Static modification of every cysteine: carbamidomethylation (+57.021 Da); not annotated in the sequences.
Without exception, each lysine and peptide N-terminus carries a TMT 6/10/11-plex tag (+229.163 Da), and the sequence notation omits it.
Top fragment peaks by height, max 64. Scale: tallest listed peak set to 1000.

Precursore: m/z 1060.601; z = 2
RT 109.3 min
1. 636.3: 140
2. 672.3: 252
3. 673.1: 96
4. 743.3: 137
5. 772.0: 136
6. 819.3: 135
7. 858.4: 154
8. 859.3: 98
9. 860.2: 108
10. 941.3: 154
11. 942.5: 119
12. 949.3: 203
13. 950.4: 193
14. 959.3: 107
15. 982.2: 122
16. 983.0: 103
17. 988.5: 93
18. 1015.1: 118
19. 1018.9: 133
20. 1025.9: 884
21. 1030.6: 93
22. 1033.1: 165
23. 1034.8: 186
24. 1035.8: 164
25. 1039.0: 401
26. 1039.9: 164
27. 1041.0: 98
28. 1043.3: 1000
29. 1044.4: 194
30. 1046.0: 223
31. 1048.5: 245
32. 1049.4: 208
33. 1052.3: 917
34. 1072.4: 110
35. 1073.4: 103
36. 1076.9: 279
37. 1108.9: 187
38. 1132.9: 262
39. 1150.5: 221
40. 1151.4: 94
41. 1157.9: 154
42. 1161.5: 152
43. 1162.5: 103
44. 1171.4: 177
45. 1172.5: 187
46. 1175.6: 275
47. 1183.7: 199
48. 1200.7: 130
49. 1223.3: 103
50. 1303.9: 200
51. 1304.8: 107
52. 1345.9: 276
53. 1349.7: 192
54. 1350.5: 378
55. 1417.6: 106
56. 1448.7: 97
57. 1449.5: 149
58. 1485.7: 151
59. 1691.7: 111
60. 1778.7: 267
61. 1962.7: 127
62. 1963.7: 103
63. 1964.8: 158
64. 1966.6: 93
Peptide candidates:
#1 LSNQVSTIVSLLSTLCR - 0.90
Molecular formula: C88[13C]4H163N24[15N]O29S
Theoretical neutral mass: 2119.1874 Da
Protein match: E3 ubiquitin-protein ligase HECTD1 (Hectd1, Q69ZR2)
Residues: 272-288
Observed mass: 2119.187 Da
Residues the ladder does not order: L1-Q4, S10-L12, S13-R17
Peak annotations: 672.3 [b4], 1048.5 [y9], 949.3 [y8], 1349.7 [y12], 858.4 [b6], 1161.5 [y10], 636.3 [y5], 743.3 [a5], 1072.4 [b8], 959.3 [b7], 1162.5 [y10+i], 859.3 [b6+i], 1448.7 [y13], 673.1 [b4+i]

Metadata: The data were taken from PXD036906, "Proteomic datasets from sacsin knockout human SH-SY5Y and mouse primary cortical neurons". The specimen is from Mus musculus. Digestion was done with trypsin. The technique used to fragment the peptides was CID. Fragment tolerance: 0.5 m/z.